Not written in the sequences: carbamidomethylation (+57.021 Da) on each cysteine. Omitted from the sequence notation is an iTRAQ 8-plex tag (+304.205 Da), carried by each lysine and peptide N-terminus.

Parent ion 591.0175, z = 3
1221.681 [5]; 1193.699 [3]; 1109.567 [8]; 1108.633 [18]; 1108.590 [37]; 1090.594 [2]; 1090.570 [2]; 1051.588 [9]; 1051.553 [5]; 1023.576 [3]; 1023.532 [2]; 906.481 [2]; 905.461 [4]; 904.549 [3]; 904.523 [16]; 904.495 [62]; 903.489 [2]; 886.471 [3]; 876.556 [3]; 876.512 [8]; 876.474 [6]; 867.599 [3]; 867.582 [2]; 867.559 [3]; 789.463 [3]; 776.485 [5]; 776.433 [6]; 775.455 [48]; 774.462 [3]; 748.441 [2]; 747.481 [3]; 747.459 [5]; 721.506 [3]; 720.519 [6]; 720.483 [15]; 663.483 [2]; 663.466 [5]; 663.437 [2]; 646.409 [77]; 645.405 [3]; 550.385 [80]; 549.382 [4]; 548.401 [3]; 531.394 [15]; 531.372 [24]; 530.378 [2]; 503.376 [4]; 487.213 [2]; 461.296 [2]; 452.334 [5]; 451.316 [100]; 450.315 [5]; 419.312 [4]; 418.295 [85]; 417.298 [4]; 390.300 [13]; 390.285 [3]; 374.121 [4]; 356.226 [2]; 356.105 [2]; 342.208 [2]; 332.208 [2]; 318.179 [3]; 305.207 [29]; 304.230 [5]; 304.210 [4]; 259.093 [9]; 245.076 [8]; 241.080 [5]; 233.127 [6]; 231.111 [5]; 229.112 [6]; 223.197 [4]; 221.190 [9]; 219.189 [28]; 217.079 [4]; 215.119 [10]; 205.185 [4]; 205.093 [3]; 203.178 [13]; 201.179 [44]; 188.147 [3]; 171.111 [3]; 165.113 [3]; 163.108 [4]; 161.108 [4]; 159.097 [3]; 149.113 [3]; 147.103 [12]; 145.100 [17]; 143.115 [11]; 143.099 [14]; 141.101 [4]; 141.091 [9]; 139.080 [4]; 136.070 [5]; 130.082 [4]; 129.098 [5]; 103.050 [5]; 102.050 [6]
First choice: ILDEEFGIVK, probability 99%
Modifications: only the fixed ones
Intensity explained: 58%
Order taken from the database: none
What each peak is:
171.111	GI internal
241.080	EE-H2O internal
245.076	DE internal
259.093	EE internal
318.179	FGI internal
356.105	DEE-H2O internal
374.121	DEE internal
390.300	a1
418.295	b1
451.316	y1
503.376	a2
531.372	b2
550.385	y2
646.409	b3
663.466	y3
720.483	y4
747.459	a4
775.455	b4
867.559	y5
886.471	b5-H2O
904.495	b5
1051.553	b6
1090.570	b7-H2O
1108.590	b7
1108.633	y7-NH3
1221.681	b8

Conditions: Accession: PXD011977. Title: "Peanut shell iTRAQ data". Sample from Arachis hypogaea. Sample details: run type: fraction series; material: shell; extract: high-pH reversed-phase peptide fraction; itraq channels: mixed treatment conditions. Proteins were subjected to digestion with trypsin. Instrument: TripleTOF 5600.